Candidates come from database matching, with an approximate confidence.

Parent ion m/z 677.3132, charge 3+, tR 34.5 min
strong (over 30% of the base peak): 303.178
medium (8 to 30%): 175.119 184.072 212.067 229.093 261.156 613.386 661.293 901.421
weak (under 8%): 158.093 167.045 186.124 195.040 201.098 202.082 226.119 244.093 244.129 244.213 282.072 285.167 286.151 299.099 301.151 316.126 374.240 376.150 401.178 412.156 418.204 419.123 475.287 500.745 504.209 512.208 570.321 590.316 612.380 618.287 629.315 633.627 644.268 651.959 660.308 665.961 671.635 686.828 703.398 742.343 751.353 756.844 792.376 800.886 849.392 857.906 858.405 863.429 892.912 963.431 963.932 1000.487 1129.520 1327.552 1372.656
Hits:
- NNSNVEDKEHC(+57.02)IDTLNK	99%
Chemical formula: C81H132N26O33S; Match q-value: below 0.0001; Neutral mass: 2028.918 Da
Ions assigned: 261.16: y2; 374.24: y3; 475.29: y4; 590.32: y5; 703.40: y6; 863.43: y7; 1000.49: y8; 500.75: y8²⁺; 1129.52: y9; 629.32: y10²⁺; 1372.66: y11; 686.83: y11²⁺; 751.35: y12²⁺; 800.89: y13²⁺; 857.91: y14²⁺; 901.42: y15²⁺; 229.09: b2; 316.13: b3; 244.13: y2-NH3; 742.34: y12-H2O²⁺; 792.38: y13-NH3²⁺; 849.39: y14-NH3²⁺; 892.91: y15-NH3²⁺; 212.07: b2-NH3; 299.10: b3-NH3; 412.16: b4-H2O; 512.21: b5-NH3; 201.10: a2; 671.64: precursor-NH3³⁺; 301.15: int SNV; 858.41: y14²⁺ isotope

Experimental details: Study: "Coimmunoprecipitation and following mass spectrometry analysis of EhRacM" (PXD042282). Source species: Entamoeba histolytica HM-1:IMSS. Sample details: strain: HM-1:IMSS; material: trophozoites; genotype: empty vector (pEhEx-HA mock); treatment: DSP crosslinking; medium: BIS medium; extract: anti-HA co-immunoprecipitation eluate. Digestion of the proteins employed trypsin. These spectra were measured on Orbitrap Fusion Lumos.